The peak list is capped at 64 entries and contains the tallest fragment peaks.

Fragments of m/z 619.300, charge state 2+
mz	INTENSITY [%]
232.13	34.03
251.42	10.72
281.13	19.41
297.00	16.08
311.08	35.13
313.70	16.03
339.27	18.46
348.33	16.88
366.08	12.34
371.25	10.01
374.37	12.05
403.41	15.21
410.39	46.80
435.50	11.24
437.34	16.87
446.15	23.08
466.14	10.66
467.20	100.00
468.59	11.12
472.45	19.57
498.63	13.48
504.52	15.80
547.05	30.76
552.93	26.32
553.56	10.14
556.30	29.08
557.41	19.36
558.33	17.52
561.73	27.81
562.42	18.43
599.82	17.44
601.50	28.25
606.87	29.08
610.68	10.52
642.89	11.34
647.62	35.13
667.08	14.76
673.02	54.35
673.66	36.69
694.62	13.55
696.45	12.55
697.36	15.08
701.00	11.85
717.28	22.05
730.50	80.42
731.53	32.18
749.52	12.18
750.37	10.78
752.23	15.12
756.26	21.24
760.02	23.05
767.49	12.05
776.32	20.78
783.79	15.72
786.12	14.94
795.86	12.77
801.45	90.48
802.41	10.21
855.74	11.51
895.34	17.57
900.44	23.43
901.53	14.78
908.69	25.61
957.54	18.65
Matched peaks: 232.13 = y2 | 446.15 = y4 | 673.66 = y6 | 730.50 = y7 | 801.45 = y8 | 900.44 = y9 | 957.54 = y10 | 281.13 = b2 | 437.34 = b4 | 556.30 = y5-H2O | 339.27 = b4-H3PO4 | 410.39 = b5-H3PO4 | 467.20 = b6-H3PO4 | 731.53 = y7 M+1 | 802.41 = y8 M+1 | 901.53 = y9 M+1
Plausible peptides:
1) S(+79.97)LGVAGVQVDGR [very high]
Mods: phosphorylation on S1
Chemical formula: C48H85N16O20P
Theoretical neutral mass: 1236.5864 Da
Measured neutral mass: 1236.585 Da
Order not fixed by the main ion series: S1-L2, V7-Q8, V9-D10, G11-R12

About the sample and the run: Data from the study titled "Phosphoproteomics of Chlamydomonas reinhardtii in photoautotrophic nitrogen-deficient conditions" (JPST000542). The study asks which phosphorylation events depend on the kinase TAR1 in Chlamydomonas reinhardtii under photoautotrophic nitrogen-deficient conditions with air containing 5% CO2. Wild type, the tar1-1 mutant and a third line (C1, probably a complemented line) were sampled at 0, 0.5 and 6 h, with four replicates each, for phosphoproteomics. Experimental condition: organism: Chlamydomonas reinhardtii; material: cells; genotype: tar1-1 mutant; medium: photoautotrophic, nitrogen-deficient, air with 5% CO2. The protease here was trypsin. The instrument used was LTQ Orbitrap. Expect fragment mass errors of up to 0.5 m/z.